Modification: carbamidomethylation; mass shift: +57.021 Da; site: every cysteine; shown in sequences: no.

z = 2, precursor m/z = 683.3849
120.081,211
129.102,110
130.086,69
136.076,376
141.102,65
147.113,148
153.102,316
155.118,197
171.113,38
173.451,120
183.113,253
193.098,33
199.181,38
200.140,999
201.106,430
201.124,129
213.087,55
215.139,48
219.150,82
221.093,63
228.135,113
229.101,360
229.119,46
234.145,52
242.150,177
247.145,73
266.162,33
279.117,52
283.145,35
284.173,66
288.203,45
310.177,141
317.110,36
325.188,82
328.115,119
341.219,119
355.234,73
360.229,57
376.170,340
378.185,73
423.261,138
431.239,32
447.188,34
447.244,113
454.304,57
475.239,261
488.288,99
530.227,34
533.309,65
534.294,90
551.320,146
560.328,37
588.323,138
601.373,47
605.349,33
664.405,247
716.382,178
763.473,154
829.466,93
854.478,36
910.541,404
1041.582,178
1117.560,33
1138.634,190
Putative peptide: NLPMFVLQLYK, 99%
Modified residues: none
Molecular formula: C66H104N14O15S
Calculated mass: 1364.7526 Da
Precursor error: +1.9 ppm
Intensity explained: 74%
Bond coverage: 9 of 10
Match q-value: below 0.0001
Source protein: Bacterial RNA polymerase, alpha chain domain protein (HMPREF0397_1792, D5RF07)
Residues: 799-809
Organism: Fusobacterium nucleatum
Neutral mass: 1364.755 Da
What each peak is: immonium F 120.081, y1-18 129.102, y1-17 130.086, immonium Y 136.076, y1 147.113, a2 200.140, internal PM-28 201.106, internal FV-28 219.150, b2 228.135, internal PM 229.101, internal LQ 242.150, internal FV 247.145, internal MF 279.117, y2 310.177, b3 325.188, internal VLQ 341.219, internal LQL 355.234, internal FVL 360.229, internal PMF 376.170, internal MFV 378.185, y3 423.261, internal VLQL 454.304, internal PMFV 475.239, internal FVLQ 488.288, y4-18 533.309, y4-17 534.294, y4 551.320, internal PMFVL 588.323, y5 664.405, internal PMFVLQ 716.382, y6 763.473, y7 910.541, y8 1041.582, y9 1138.634

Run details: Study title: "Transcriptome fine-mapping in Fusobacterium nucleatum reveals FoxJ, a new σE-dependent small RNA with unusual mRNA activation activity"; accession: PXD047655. Sample: Fusobacterium nucleatum subsp. nucleatum ATCC 23726. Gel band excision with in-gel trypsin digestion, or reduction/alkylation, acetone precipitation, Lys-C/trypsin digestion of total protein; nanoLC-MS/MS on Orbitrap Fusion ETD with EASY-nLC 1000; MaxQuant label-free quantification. Recorded for this sample: strain: ATCC 23726; material: cells; genome: NZ_CP028109.1. Proteins were proteolysed with trypsin. Tandem mass spectra were obtained on Orbitrap Fusion by means of HCD fragmentation.